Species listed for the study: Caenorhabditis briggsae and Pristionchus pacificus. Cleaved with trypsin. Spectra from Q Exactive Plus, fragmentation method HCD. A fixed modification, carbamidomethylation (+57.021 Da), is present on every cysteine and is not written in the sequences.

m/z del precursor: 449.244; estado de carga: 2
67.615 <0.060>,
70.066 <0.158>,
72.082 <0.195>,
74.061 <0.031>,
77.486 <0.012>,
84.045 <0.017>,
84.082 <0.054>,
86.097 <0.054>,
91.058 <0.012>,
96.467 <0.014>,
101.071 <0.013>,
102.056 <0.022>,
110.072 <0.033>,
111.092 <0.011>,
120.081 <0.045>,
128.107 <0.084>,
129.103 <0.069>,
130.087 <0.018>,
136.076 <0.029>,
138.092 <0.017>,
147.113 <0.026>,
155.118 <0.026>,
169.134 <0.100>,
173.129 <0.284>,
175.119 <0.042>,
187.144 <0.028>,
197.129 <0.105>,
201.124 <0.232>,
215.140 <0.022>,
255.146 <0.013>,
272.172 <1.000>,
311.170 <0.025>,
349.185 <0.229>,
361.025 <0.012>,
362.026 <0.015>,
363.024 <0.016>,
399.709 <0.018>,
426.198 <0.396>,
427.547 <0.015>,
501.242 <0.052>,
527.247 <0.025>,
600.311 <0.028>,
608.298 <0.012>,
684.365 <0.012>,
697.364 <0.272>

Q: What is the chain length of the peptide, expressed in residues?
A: Peptide length = 8 residues.

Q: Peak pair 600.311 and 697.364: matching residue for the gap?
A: The peaks are 97.053 apart, matching proline (P) with residue mass 97.053.

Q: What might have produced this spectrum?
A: {"VTPVNDPR": "99%"}

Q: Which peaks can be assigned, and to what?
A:
70.066 → imm(P)
72.082 → imm(V)
74.061 → imm(T)
169.134 → internal PV-CO
173.129 → a2
175.119 → y1
197.129 → internal PV
201.124 → b2
255.146 → y2-NH3
272.172 → y2
311.170 → internal PVN
349.185 → y6++
399.709 → y7++
426.198 → internal PVND
501.242 → y4
600.311 → y5
697.364 → y6

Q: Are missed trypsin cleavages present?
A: Count: 0.

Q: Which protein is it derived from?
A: Ketn-1 (WBGene00115220, A0A2A6C1B7, Pristionchus pacificus), residues 2398 to 2405.

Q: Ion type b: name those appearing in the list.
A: b2.